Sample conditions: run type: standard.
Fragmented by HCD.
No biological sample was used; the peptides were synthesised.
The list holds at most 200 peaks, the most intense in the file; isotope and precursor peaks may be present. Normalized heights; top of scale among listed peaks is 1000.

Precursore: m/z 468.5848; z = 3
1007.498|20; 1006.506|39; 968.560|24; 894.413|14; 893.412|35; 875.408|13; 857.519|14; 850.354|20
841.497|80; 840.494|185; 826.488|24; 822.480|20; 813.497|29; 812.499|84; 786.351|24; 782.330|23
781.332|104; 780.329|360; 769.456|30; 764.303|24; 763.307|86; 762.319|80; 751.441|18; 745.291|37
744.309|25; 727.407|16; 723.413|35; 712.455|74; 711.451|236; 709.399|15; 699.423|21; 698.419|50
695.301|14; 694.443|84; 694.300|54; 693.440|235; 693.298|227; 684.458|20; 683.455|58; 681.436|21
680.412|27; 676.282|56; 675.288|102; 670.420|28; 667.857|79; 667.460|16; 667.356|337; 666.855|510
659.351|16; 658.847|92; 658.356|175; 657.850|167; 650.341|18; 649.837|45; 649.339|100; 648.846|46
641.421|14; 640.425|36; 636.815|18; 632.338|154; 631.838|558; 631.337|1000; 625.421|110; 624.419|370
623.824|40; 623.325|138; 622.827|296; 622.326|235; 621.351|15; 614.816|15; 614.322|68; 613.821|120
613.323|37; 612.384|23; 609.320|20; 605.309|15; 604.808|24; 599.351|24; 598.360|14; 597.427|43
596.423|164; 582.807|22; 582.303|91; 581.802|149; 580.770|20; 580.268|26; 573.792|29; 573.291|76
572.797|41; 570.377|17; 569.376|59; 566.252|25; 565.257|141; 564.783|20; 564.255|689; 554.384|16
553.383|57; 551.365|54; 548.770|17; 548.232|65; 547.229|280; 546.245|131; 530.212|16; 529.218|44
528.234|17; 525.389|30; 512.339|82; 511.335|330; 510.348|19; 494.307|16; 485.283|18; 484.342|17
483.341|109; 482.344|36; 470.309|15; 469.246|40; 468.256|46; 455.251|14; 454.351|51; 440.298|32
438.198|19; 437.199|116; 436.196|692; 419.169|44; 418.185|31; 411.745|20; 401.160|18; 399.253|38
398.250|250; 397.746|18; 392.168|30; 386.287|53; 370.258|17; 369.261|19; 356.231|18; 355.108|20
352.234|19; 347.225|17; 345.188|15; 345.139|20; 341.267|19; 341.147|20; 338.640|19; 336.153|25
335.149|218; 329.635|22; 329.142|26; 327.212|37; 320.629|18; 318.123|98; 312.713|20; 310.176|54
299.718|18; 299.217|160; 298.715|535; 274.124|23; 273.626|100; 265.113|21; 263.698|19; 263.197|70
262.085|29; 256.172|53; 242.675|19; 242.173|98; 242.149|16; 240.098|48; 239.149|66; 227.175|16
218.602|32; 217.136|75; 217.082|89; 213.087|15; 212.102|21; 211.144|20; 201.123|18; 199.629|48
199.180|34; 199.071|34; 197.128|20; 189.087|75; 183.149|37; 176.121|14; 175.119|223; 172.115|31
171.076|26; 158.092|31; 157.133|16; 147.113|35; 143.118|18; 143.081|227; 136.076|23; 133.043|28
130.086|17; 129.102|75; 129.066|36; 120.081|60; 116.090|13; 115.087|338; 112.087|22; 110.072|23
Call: AAVRLLSEQTC[Carbamidomethyl]R - 0.99
Neutral mass: 1402.733 Da | Order not fixed by the main ion series: none
Peak labels: 112.087 is immonium R-NH3, 115.087 is a2, 116.090 is a2 iso1, 133.043 is immonium C(cam), 143.081 is b2, 158.092 is y1-NH3, 175.119 is y1, 176.121 is y1 iso1, 189.087 is internal SE-CO, 199.071 is internal SE-H2O, 199.180 is internal LL-CO, 199.629 is b4++, 201.123 is internal LS, 217.082 is internal SE, 218.602 is y3++, 227.175 is internal LL, 242.149 is b3, 256.172 is b5++, 262.085 is internal TC[Carbamidomethyl], 273.626 is y4-H2O++, 274.124 is y4-H2O++ iso1, 312.713 is b6++, 318.123 is y2-NH3, 327.212 is internal AVR, 335.149 is y2, 336.153 is y2 iso1, 338.640 is y5-NH3++, 345.139 is internal SEQ, 347.225 is b7-H2O++, 356.231 is b7++, 369.261 is internal VRL, 370.258 is a4, 398.250 is b4, 399.253 is b4 iso1, 411.745 is b8-H2O++, 418.185 is y3-H2O, 419.169 is y3-NH3, 436.196 is y3, 437.199 is y3 iso1, 440.298 is internal AVRL, 470.309 is internal RLLS, 482.344 is internal VRLL, 483.341 is a5, 484.342 is a5 iso1, 494.307 is b5-NH3, 511.335 is b5, 512.339 is b5 iso1, 546.245 is y4-H2O, 547.229 is y4-NH3, 548.232 is y4-NH3 iso1, 564.255 is y4, 565.257 is y4 iso1, 572.797 is y9-H2O++, 573.291 is y9-NH3++, 573.792 is y9-NH3++ iso1, 581.802 is y9++, 582.303 is y9++ iso1, 582.807 is y9++ iso2, 596.423 is a6, 597.427 is a6 iso1, 622.326 is y10-H2O++, 622.827 is y10-NH3++, 623.325 is y10-NH3++ iso1, 623.824 is y10-NH3++ iso2, 624.419 is b6, 625.421 is b6 iso1, 631.337 is y10++, 631.838 is y10++ iso1, 632.338 is y10++ iso2, 657.850 is y11-H2O++, 658.356 is y11-H2O++ iso1, 666.855 is y11++, 667.356 is y11++ iso1, 667.857 is y11++ iso2, 675.288 is y5-H2O, 683.455 is a7, 684.458 is a7 iso1, 693.298 is y5, 693.440 is b7-H2O, 694.300 is y5 iso1, 694.443 is b7-H2O iso1, 695.301 is y5 iso2, 711.451 is b7, 712.455 is b7 iso1, 762.319 is y6-H2O, 763.307 is y6-NH3, 764.303 is y6-NH3 iso1, 780.329 is y6, 781.332 is y6 iso1, 782.330 is y6 iso2, 812.499 is a8, 813.497 is a8 iso1, 822.480 is b8-H2O, 840.494 is b8, 841.497 is b8 iso1, 875.408 is y7-H2O, 893.412 is y7, 894.413 is y7 iso1, 968.560 is b9, 1006.506 is y8